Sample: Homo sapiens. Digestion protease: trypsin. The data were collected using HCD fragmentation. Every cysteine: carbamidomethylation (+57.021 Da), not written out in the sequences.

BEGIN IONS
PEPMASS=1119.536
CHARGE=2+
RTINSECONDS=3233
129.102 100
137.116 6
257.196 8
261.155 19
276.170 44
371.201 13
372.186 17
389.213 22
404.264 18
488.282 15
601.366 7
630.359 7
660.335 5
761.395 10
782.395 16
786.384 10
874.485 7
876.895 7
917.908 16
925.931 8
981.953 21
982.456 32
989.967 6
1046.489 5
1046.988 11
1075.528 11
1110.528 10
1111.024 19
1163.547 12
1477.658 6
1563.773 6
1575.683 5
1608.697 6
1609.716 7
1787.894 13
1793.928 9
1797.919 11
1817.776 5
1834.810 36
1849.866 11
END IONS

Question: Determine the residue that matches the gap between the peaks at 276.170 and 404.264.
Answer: For a gap of 128.094, the match is lysine (K), with residue mass 128.095.

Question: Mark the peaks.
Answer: 261.155 y2+ +NK; 389.213 y3+ +Q; 488.282 y4+ +V; 601.366 y5+ +L; 761.395 y6+ +C; 874.485 y7+ +L; 1163.547 y9+ +CE; 1608.697 y13+; 1834.810 y15+ +PE; 917.908 y15++; 981.953 y16++ +K; 276.170 b2+ +FK; 404.264 b3+ +K; 630.359 b5+ +PE; 1075.528 b9+; 1477.658 b12+ +CEL; 1849.866 b15+ +CLV; 1046.489 b17++ +QN; 129.102 y1-H2O+; 371.201 y3-H2O+; 372.186 y3-NH3+; 1817.776 y15-NH3+; 1110.528 precursor-H2O++; 1111.024 precursor-NH3++; 257.196 KK internal; 982.456 y16++ 13C; 1046.988 b17++ 13C

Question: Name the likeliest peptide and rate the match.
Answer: FKKPEGSWDCELCLVQNK [0.99]

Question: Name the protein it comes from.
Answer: Nuclear pore complex protein Nup153 (NUP153, P49790), residues 848 to 865.

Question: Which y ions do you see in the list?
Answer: y2, y3, y4, y5, y6, y7, y9, y13, y15 and y16.

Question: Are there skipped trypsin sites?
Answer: Yes; the enzyme missed 1, after K2.